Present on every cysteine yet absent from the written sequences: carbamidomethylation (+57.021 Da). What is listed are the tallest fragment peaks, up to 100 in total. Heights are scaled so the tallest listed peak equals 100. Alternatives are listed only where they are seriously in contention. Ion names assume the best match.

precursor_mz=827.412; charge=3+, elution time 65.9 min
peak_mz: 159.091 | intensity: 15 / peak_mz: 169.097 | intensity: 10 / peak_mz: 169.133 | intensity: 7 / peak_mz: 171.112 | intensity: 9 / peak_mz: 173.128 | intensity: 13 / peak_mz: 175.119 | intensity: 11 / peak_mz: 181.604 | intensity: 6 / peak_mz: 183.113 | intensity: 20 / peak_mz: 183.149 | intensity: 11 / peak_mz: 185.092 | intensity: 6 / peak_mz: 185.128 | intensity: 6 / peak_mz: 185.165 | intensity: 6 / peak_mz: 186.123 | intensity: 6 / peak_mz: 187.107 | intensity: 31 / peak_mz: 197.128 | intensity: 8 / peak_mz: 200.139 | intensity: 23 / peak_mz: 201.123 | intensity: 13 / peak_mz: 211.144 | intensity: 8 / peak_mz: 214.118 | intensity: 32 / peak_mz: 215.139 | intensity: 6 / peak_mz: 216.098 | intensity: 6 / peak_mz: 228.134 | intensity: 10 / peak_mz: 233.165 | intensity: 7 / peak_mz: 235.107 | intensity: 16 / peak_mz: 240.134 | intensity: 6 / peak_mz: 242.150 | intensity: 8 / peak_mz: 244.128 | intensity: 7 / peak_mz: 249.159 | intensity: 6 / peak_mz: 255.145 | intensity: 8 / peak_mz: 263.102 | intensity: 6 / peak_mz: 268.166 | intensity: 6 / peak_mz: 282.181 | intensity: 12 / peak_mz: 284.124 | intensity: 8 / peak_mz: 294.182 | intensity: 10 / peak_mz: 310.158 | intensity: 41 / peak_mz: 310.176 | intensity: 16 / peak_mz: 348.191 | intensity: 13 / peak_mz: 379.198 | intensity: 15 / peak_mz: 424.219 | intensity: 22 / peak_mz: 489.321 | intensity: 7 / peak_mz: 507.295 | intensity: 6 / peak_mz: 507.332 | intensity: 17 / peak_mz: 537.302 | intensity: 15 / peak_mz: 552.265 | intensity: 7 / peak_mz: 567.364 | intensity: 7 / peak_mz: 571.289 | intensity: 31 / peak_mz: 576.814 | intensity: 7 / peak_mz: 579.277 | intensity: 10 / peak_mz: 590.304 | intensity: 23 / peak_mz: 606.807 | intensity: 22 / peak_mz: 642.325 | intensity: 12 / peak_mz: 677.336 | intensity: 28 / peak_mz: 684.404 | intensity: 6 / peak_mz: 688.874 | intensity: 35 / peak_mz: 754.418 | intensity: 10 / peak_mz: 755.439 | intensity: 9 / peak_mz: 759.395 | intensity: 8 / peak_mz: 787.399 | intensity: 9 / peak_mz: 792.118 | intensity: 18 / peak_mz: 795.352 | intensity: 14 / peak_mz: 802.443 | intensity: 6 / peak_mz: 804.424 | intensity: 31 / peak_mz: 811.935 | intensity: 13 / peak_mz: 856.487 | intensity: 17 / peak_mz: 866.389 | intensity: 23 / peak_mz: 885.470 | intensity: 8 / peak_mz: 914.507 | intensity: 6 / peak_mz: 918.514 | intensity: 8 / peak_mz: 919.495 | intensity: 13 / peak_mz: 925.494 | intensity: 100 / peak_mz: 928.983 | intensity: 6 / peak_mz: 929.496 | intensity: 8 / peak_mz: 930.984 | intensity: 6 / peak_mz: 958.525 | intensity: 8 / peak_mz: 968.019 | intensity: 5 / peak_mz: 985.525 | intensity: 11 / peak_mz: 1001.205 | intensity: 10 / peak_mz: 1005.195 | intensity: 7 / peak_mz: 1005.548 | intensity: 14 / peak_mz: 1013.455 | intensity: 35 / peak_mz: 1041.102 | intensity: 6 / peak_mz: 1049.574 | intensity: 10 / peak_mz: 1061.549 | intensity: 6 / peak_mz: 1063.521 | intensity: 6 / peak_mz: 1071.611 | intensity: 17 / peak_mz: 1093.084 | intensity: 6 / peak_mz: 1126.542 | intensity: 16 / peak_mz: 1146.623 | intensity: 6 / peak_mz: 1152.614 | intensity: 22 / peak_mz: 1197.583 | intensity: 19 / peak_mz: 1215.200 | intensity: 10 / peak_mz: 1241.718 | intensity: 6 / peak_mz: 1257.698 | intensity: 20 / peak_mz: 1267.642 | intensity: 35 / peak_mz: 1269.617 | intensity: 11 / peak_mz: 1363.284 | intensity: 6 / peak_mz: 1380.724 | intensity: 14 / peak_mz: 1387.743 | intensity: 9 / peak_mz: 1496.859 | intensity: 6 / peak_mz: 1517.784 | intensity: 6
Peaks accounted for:
294.182  y2 +FK
552.265  y4 +EE
795.352  y6 +NE
866.389  y7 +A
1013.455  y8 +F
1126.542  y9 +L
1197.583  y10 +A
211.144  b2 +IP
787.399  b8
571.289  b9++ +K[Biotin]
606.807  b10++ +A
642.325  b11++ +A
183.149  a2
Peptide call: IPSFVGADK[Biotin]AAALFANEEEFK, probability 90%
Theoretical neutral mass: 2479.2093 Da
Backbone bonds with an ion: 11 of 20
Protein: LD30155p (lost, Q9VN21)
Location: 61-81
Taxon: Drosophila melanogaster
Observed mass: 2479.214 Da

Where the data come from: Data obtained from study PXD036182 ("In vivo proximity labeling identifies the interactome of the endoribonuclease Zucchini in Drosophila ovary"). Sample origin: Drosophila melanogaster. The sample: material: ovary; genotype: transgenic Zucchini-TurboID; treatment: bait: Zucchini-TurboID; extract: streptavidin-enriched biotinylated peptides. Digest: trypsin. Fragmentation: HCD; instrument: Orbitrap Eclipse.